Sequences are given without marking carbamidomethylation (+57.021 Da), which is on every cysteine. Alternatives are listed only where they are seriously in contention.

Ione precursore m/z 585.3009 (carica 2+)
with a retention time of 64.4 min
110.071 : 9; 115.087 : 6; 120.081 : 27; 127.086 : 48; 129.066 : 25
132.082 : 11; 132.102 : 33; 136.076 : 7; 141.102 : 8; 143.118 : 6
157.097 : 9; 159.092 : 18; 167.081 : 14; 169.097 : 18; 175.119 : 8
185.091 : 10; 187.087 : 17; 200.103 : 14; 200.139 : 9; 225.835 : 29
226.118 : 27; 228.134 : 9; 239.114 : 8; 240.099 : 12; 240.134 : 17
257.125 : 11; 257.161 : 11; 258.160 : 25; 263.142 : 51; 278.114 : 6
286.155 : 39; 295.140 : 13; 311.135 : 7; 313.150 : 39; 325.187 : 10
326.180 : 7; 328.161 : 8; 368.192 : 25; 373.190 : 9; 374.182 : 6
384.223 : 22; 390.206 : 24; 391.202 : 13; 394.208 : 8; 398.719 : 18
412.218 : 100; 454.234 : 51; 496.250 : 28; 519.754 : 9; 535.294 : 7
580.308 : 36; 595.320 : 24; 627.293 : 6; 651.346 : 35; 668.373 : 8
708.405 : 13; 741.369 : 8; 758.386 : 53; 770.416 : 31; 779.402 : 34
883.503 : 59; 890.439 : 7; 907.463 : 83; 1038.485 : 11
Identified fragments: 132.102 -> y(1), 263.142 -> y(2), 391.202 -> y(3), 758.386 -> y(7), 185.091 -> b(2), 313.150 -> b(3), 412.218 -> b(4), 580.308 -> b(6), 651.346 -> b(7), 779.402 -> b(8), 907.463 -> b(9), 373.190 -> y(3)-H2O, 167.081 -> b(2)-H2O, 295.140 -> b(3)-H2O, 394.208 -> b(4)-H2O, 890.439 -> b(9)-NH3, 157.097 -> a(2), 384.223 -> a(4), 141.102 -> internal-PA-CO, 169.097 -> internal-PA, 200.103 -> internal-AQ, 200.139 -> internal-QV-CO, 226.118 -> internal-PQ, 228.134 -> internal-QV, 240.134 -> internal-PAA, 257.125 -> internal-QQ, 325.187 -> internal-PQV, 328.161 -> internal-AQQ, 368.192 -> internal-PAAQ, 496.250 -> internal-PAAQQ, 627.293 -> internal-PAAQQM
Top candidate: SPQVPAAQQML
Assignment confidence: secure, 98%
Modifications: none; Calculated mass: 1168.5910 Da; Explained intensity: 56%; Protein: SWI/SNF complex subunit SMARCC1 (SMARCC1, Q92922); Protein positions: 573-583; Organism: Homo sapiens; Peptide ends: one end was not made by the enzyme

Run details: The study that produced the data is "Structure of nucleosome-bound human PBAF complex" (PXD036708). Sample source (organism): Homo sapiens. Sample details: strain: Expi293F; material: purified recombinant PBAF complex bound to acetylated nucleosome; treatment: DSS cross-linking with ADP-BeF3. Protein digestion was performed with trypsin. Instrument: Q Exactive (fragmentation by HCD).